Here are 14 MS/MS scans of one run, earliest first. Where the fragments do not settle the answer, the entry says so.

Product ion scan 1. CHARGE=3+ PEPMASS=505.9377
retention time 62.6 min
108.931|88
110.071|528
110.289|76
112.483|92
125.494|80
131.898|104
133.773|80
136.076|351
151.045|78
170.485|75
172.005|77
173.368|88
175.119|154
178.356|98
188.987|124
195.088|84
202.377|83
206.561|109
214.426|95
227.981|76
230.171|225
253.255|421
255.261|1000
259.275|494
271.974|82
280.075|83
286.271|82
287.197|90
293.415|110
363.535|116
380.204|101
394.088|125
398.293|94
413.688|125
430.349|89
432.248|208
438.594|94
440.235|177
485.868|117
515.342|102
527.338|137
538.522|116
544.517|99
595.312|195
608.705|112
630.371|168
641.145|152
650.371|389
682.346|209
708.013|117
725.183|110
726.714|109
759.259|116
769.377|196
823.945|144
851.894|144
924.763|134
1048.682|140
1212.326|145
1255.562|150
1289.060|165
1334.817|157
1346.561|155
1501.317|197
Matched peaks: y1 +R = 175.119, y4 +HGA = 440.235, y6 +PI = 650.371, b2 +[TMT6plex]-AM = 432.248, b3 +Y = 595.312, b4 +S = 682.346, b5 +S = 769.377, H immonium = 110.071, Y immonium = 136.076, whole tag = 230.171
Assignment: [TMT6plex]-AMYSSPPIHGAR, probability 99%
Monoisotopic mass: 1514.7867 Da
Explained intensity: 26%
Protein's organism: Mytilus galloprovincialis

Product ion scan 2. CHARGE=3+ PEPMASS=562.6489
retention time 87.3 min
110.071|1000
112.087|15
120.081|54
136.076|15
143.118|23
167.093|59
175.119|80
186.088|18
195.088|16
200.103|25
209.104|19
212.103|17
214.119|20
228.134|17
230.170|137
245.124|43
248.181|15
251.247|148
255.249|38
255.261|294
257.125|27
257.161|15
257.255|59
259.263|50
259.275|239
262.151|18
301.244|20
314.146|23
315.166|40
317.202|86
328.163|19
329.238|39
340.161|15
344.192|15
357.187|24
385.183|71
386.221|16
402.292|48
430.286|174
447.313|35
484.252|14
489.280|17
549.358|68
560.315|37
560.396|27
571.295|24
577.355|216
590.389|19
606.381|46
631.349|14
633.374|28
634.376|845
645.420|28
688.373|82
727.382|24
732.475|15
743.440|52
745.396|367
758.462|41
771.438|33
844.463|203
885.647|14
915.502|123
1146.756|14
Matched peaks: y1 +R = 175.119, y2 +S = 262.151, y5 +GAV = 489.280, y6 +A = 560.315, y7 +A = 631.349, y8 +G = 688.373, y9 +G = 745.396, y10 +V = 844.463, y11 +A = 915.502, b1 +[TMT6plex]-S = 317.202, b2 +L = 430.286, b3 +F = 577.355, b4 +G = 634.376, b5 +H = 771.438, b5 2+ = 386.221, y2-NH3 = 245.124, y3-NH3 = 344.192, y9-H2O = 727.382, a2 = 402.292, a3 = 549.358, a4 = 606.381, a5 = 743.440, int GH-CO = 167.093, int GGA = 186.088, int GH = 195.088, int GAA = 200.103, int HA = 209.104, int VGG = 214.119, int AVG = 228.134, int GGAA = 257.125, int GAVS = 315.166, H immonium = 110.071, R-NH3 immonium = 112.087, F immonium = 120.081, whole tag = 230.170
Assignment: [TMT6plex]-SLFGHAVGGAAGAVSR, probability 99%
Monoisotopic mass: 1684.9212 Da
Explained intensity: 75%
Protein's organism: Mytilus galloprovincialis

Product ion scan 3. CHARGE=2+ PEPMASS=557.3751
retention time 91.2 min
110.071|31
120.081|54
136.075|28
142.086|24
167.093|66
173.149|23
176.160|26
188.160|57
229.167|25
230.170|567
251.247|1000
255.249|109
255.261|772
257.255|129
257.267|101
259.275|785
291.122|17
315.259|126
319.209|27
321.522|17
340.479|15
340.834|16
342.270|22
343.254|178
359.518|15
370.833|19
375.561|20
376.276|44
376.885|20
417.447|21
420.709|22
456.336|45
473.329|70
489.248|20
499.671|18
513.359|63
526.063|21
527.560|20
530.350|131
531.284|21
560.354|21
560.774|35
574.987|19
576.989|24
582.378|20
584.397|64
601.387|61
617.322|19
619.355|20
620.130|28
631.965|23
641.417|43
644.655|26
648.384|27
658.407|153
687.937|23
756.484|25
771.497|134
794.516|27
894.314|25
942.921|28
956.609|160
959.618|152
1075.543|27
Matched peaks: y1 +K[TMT6plex] = 376.276, y2 +P = 473.329, y3 +G = 530.350, y4 +A = 601.387, y5 +G = 658.407, y6 +L = 771.497, b1 +[TMT6plex]-L = 343.254, b2 +L = 456.336, b3 +G = 513.359, b4 +A = 584.397, b5 +G = 641.417, a1 = 315.259, whole tag = 230.170
Assignment: [TMT6plex]-LLGAGPK[TMT6plex], probability 99%
Monoisotopic mass: 1112.7323 Da
Explained intensity: 28%
Protein's organism: Mytilus galloprovincialis

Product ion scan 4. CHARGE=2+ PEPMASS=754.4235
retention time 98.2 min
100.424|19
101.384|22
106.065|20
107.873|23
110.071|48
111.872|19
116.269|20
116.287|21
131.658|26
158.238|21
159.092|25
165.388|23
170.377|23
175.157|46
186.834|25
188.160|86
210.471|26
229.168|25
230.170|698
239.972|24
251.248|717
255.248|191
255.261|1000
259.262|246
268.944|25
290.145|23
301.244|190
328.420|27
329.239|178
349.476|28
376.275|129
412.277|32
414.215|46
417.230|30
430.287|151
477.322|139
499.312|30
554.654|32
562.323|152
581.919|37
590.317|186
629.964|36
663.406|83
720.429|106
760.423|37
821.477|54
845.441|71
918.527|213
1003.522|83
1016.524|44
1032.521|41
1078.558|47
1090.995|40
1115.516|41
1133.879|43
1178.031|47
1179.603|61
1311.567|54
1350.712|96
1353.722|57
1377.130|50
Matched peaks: y1 +K[TMT6plex] = 376.275, y2 +T = 477.322, y3 +W = 663.406, y4 +G = 720.429, y5 +T = 821.477, y6 +P = 918.527, y7 +C[Carbamidomethyl] = 1078.558, y8 +T = 1179.603, b1 +[TMT6plex]-V = 329.239, b2 +T = 430.287, b3 +C[Carbamidomethyl] = 590.317, b6 +PTG = 845.441, b2-H2O = 412.277, a1 = 301.244, a3 = 562.323, W immonium = 159.092, whole tag = 230.170
Assignment: [TMT6plex]-VTC[Carbamidomethyl]PTGWTK[TMT6plex], probability 99%
Monoisotopic mass: 1506.8270 Da
Explained intensity: 41%

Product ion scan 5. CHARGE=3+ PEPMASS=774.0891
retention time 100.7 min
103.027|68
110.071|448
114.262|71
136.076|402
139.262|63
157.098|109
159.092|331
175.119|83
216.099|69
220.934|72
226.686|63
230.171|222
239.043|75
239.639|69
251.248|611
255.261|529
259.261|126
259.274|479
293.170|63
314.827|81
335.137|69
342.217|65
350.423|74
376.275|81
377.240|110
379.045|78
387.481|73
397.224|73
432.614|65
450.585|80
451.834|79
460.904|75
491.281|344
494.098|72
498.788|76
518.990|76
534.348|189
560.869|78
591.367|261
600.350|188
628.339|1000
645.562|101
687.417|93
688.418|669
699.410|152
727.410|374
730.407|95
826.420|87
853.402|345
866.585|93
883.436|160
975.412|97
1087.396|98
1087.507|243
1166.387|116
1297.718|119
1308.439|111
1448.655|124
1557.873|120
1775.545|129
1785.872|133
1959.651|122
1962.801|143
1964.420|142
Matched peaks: y1 +K[TMT6plex] = 376.275, y3 +TG = 534.348, y4 +G = 591.367, y5 +P = 688.418, b1 +[TMT6plex]-F = 377.240, b2 +N = 491.281, b3 +H = 628.339, b4 +V = 727.410, a3 = 600.350, a4 = 699.410, int GTG = 216.099, int NGY = 335.137, H immonium = 110.071, Y immonium = 136.076, whole tag = 230.171
Assignment: [TMT6plex]-FNHVVTNIGNGYSPGTGK[TMT6plex], probability 90%
Monoisotopic mass: 2319.2377 Da
Explained intensity: 41%

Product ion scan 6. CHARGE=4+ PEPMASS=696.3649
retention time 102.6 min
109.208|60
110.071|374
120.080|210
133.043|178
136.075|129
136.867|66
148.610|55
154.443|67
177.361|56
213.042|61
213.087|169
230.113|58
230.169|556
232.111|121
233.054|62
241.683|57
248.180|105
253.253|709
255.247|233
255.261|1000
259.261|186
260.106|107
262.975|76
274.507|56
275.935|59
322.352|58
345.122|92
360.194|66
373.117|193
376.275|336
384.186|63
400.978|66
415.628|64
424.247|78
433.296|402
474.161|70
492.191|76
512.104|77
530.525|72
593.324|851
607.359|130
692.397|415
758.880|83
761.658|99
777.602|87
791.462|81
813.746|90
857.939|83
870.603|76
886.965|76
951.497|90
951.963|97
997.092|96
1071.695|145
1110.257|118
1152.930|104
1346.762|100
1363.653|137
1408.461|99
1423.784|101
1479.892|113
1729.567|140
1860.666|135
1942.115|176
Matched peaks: y1 +K[TMT6plex] = 376.275, y2 +G = 433.296, y3 +C[Carbamidomethyl] = 593.324, y4 +V = 692.397, y5 +V = 791.462, y6 +C[Carbamidomethyl] = 951.497, b7 2+ = 607.359, b11-H2O 2+ = 857.939, int PDC[Carbamidomethyl] = 373.117, H immonium = 110.071, F immonium = 120.080, C(cam) immonium = 133.043, Y immonium = 136.075, whole tag = 230.169
Assignment: [TMT6plex]-ATGK[TMT6plex]PYHPDC[Carbamidomethyl]FVC[Carbamidomethyl]VVC[Carbamidomethyl]GK[TMT6plex], probability 90%
Monoisotopic mass: 2781.4373 Da
Explained intensity: 39%
Protein's organism: Mytilus galloprovincialis

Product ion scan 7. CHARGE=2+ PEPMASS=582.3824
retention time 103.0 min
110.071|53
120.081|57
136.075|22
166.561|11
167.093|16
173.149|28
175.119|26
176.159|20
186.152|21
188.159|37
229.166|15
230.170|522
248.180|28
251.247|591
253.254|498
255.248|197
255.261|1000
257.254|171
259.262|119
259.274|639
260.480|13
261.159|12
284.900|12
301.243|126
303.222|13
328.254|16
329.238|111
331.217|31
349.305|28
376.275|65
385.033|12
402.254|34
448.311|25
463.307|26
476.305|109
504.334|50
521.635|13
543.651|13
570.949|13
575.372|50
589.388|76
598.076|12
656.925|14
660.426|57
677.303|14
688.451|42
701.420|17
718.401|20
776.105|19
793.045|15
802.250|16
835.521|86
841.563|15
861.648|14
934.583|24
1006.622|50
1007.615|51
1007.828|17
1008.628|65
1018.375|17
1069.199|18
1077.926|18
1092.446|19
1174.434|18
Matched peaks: y1 +K[TMT6plex] = 376.275, y4 +VGG = 589.388, y5 +V = 688.451, y6 +F = 835.521, b1 +[TMT6plex]-V = 329.238, b2 +F = 476.305, b3 +V = 575.372, a1 = 301.243, a2 = 448.311, F immonium = 120.081, whole tag = 230.170
Assignment: [TMT6plex]-VFVVGGK[TMT6plex], probability 80%; none of these, probability 20%

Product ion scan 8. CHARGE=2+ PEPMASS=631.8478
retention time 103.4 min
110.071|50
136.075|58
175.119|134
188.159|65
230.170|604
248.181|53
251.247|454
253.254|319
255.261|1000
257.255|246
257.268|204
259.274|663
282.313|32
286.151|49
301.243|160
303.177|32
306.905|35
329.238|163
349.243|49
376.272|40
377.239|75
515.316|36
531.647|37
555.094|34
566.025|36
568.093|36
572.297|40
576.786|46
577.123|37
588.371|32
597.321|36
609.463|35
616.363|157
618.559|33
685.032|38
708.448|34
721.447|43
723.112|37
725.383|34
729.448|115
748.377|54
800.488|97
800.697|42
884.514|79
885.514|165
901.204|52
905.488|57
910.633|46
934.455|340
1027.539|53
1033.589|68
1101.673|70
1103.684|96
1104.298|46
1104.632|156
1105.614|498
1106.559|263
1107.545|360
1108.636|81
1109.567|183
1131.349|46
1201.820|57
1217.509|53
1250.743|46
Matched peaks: y1 +R = 175.119, y2 +Q = 303.177, y6 = 748.377, y7 +W = 934.455, b1 +[TMT6plex]-V = 329.238, b2 +W = 515.316, b3 +T = 616.363, b4 +I = 729.448, b5 +A = 800.488, y2-NH3 = 286.151, a1 = 301.243, a3 = 588.371, whole tag = 230.170
Assignment: [TMT6plex]-VWTIAC[Carbamidomethyl]QR, probability 99%
Monoisotopic mass: 1261.6804 Da
Explained intensity: 24%
Protein's organism: Mytilus galloprovincialis

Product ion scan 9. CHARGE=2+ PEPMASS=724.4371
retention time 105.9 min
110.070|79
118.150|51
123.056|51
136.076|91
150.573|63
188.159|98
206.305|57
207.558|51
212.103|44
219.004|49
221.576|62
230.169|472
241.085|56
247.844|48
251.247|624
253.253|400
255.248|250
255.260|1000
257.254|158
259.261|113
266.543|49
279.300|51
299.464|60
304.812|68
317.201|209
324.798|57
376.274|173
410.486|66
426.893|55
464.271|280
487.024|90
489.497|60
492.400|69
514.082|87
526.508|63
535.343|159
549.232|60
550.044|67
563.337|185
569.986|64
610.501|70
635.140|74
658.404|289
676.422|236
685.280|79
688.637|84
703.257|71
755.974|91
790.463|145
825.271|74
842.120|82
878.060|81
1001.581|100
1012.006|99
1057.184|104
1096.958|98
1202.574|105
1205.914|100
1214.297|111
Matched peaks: y1 +K[TMT6plex] = 376.274, y4 +PNA = 658.404, b1 +[TMT6plex]-S = 317.201, b2 +F = 464.271, b3 +V = 563.337, b4 +L = 676.422, b5 +N = 790.463, a3 = 535.343, whole tag = 230.169
Assignment: [TMT6plex]-SFVLNPNAK[TMT6plex], probability 99%
Monoisotopic mass: 1446.8600 Da
Explained intensity: 27%
Protein's organism: Mytilus galloprovincialis

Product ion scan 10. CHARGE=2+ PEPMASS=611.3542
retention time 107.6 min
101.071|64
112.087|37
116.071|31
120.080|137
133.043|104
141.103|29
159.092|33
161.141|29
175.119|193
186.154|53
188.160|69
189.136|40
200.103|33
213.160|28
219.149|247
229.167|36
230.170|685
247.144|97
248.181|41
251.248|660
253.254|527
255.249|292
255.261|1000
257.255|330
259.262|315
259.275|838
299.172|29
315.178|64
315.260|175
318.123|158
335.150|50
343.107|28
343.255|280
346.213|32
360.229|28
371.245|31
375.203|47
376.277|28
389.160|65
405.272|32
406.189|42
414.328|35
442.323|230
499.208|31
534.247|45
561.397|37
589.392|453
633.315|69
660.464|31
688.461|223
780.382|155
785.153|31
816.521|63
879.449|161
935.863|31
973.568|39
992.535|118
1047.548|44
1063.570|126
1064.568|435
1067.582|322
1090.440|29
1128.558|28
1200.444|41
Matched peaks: y1 +R = 175.119, y2 +C[Carbamidomethyl] = 335.150, y3 +A = 406.189, y4 +Q = 534.247, y5 +V = 633.315, y6 +F = 780.382, y7 +V = 879.449, b1 +[TMT6plex]-L = 343.255, b2 +V = 442.323, b3 +F = 589.392, b4 +V = 688.461, b5 +Q = 816.521, y2-NH3 = 318.123, y3-NH3 = 389.160, a1 = 315.260, a2 = 414.328, a3 = 561.397, a4 = 660.464, int VQA = 299.172, int VFV = 346.213, int FVQ = 375.203, Q immonium = 101.071, R-NH3 immonium = 112.087, F immonium = 120.080, C(cam) immonium = 133.043, whole tag = 230.170
Assignment: [TMT6plex]-LVFVQAC[Carbamidomethyl]R, probability 99%
Monoisotopic mass: 1220.6903 Da
Explained intensity: 37%

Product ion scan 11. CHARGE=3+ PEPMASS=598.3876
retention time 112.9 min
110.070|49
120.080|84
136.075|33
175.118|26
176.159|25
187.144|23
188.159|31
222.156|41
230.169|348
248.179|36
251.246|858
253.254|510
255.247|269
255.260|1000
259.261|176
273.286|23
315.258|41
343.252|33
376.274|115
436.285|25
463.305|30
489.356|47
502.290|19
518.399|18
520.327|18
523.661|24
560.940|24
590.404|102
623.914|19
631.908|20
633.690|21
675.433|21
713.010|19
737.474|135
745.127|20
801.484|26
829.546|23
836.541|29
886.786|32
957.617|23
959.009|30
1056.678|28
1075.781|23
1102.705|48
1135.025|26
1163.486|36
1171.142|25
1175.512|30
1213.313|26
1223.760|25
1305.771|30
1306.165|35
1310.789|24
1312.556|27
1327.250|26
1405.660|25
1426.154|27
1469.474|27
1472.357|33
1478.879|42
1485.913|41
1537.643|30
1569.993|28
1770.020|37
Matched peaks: y1 +K[TMT6plex] = 376.274, y2 +I = 489.356, y3 +T = 590.404, y4 +F = 737.474, y5 +V = 836.541, b1 +[TMT6plex]-L = 343.252, b3 +K[TMT6plex]E = 829.546, b4 +Q = 957.617, b5 +V = 1056.678, b5-NH3 2+ = 520.327, a1 = 315.258, F immonium = 120.080, whole tag = 230.169
Assignment: [TMT6plex]-LK[TMT6plex]EQVFTIK[TMT6plex], probability 90%
Monoisotopic mass: 1792.1431 Da
Explained intensity: 20%

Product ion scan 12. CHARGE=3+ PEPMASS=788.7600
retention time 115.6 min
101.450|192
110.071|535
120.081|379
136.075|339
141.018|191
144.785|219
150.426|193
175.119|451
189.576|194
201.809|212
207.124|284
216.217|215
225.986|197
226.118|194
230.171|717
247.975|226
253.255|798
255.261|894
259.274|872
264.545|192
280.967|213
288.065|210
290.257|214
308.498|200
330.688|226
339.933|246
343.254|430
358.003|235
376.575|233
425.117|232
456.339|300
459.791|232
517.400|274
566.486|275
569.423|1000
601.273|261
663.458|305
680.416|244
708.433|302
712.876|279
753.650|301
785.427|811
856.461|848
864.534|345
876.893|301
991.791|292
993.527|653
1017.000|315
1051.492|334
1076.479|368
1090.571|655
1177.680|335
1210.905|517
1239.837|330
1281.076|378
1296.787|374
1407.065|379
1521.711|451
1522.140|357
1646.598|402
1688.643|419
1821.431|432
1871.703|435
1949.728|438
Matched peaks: y1 +R = 175.119, y7 = 785.427, y8 +A = 856.461, y9 +H = 993.527, y10 +P = 1090.571, b1 +[TMT6plex]-I = 343.254, b2 +L = 456.339, b3 +L = 569.423, H immonium = 110.071, F immonium = 120.081, whole tag = 230.171
Assignment: [TMT6plex]-ILLFTNNDNPHAGSPQLQR, probability 90%
Monoisotopic mass: 2363.2549 Da
Explained intensity: 28%
Protein's organism: Mytilus galloprovincialis

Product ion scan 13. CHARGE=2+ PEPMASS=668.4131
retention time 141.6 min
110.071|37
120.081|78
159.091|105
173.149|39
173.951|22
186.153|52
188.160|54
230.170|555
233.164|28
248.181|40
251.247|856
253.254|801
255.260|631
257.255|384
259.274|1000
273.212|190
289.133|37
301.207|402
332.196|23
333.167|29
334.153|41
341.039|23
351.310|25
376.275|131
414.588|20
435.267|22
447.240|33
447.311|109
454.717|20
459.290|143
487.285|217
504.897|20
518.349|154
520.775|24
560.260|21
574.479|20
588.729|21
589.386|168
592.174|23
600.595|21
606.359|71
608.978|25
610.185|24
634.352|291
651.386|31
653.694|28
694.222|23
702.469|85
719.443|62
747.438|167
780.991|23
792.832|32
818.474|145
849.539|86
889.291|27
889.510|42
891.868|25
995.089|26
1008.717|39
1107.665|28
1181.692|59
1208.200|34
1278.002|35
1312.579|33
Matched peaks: y1 +K[TMT6plex] = 376.275, y2 +A = 447.311, y3 +A = 518.349, y4 +A = 589.386, y5 +L = 702.469, y6 +F = 849.539, b1 +[TMT6plex]-A = 301.207, b2 +W = 487.285, b3 +F = 634.352, b4 +L = 747.438, b5 +A = 818.474, b6 +A = 889.510, a1 = 273.212, a2 = 459.290, a3 = 606.359, a4 = 719.443, int FLA = 332.196, int WFL = 447.240, F immonium = 120.081, W immonium = 159.091, whole tag = 230.170
Assignment: [TMT6plex]-AWFLAAAK[TMT6plex], probability 99%
Monoisotopic mass: 1334.8116 Da
Explained intensity: 40%
Protein's organism: Mytilus galloprovincialis

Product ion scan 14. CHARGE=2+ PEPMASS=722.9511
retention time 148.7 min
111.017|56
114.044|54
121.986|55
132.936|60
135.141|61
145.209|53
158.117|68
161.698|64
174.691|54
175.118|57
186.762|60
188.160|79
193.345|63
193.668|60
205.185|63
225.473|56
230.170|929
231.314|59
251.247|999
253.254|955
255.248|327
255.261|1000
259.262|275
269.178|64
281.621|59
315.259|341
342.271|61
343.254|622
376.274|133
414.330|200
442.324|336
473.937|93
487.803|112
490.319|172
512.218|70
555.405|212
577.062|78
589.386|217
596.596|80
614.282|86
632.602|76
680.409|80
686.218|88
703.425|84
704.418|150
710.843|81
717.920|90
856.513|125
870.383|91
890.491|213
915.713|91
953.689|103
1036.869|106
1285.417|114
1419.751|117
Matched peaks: y1 +K[TMT6plex] = 376.274, y2 +N = 490.319, y3 +V = 589.386, y4 +D = 704.418, y5 +W = 890.491, b1 +[TMT6plex]-L = 343.254, b2 +V = 442.324, b3 +L = 555.405, b5 +WD = 856.513, a1 = 315.259, a2 = 414.330, whole tag = 230.170
Assignment: [TMT6plex]-LVLWDVNK[TMT6plex], probability 99%
Monoisotopic mass: 1443.8855 Da
Explained intensity: 36%
Protein's organism: Mytilus galloprovincialis

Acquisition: The sample is from Mytilus galloprovincialis. Mediterranean mussels were challenged with waterborne Vibrio splendidus for 24 hours and hemolymph proteomes were compared with unchallenged controls. Hemocytes and serum were analysed separately, each as a TMT 10-plex of 5 control and 5 infected pools, fractionated into 8 high-pH fractions. Sample conditions: run type: fraction series; material: hemocytes; tmt mix: 5 control and 5 Vibrio splendidus infected pools; fraction: high pH fraction 8. The digesting enzyme was trypsin. Spectra from LTQ Orbitrap Elite.